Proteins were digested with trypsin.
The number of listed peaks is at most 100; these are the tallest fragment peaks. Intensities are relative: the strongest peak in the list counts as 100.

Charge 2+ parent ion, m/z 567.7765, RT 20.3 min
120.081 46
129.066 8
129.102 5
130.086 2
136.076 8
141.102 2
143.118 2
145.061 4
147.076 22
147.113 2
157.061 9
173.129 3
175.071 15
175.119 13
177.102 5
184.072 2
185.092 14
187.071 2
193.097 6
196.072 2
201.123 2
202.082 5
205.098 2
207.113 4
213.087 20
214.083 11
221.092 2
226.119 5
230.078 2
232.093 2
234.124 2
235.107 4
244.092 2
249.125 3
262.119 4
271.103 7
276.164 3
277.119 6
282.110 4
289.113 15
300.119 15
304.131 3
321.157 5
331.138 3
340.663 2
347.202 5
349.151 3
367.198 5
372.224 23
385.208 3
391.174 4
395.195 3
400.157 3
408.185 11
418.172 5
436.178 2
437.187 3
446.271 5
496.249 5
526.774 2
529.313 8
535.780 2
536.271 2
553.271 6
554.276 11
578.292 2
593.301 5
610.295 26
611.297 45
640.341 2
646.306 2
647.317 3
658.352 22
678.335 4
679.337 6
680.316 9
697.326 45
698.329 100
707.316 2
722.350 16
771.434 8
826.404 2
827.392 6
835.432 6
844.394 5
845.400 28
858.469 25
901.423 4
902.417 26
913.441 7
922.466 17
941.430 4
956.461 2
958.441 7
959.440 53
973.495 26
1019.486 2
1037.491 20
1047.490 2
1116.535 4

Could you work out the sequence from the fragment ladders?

The precursor appears at m/z 567.7765 with charge 2+; its neutral mass is 1133.538 Da.

Reading from the C-terminal end, the y series starts at water plus a proton (19.018):
y1 175.119: +156.101 = R
y2 276.164: +101.045 = T
y3 347.202: +71.038 = A
y4 446.271: +99.069 = V
y5 593.301: +147.030 = M(+15.99)
y6 722.350: +129.049 = E
y7 835.432: +113.082 = L/I
y8 922.466: +87.034 = S
y9 1037.491: +115.025 = D
Spacing between the final y ion and MH+: 97.05 = P

Reading from the N-terminal end, the b series starts at a proton (1.007):
b2 213.087: +212.080 = a gap that may be D + P (this step gives no order)
b3 300.119: +87.032 = S

The assignment is PDSIEM[Oxidation]VATR, and calculation gives its mass as 1133.539 Da. Note that the steps do not separate L from I.

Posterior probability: 0.99
Peaks accounted for:
m/z 175.12: y1 +R
m/z 276.16: y2 +T
m/z 347.20: y3 +A
m/z 446.27: y4 +V
m/z 593.30: y5 +M[Oxidation]
m/z 722.35: y6 +E
m/z 835.43: y7 +I
m/z 922.47: y8 +S
m/z 1037.49: y9 +D
m/z 213.09: b2 +PD
m/z 300.12: b3 +S
m/z 658.35: y6-CH4SO
m/z 771.43: y7-CH4SO
m/z 858.47: y8-CH4SO
m/z 973.50: y9-CH4SO
m/z 1019.49: y9-H2O
m/z 282.11: b3-H2O
m/z 395.20: b4-H2O
m/z 185.09: a2
m/z 535.78: p-CH4SO^2+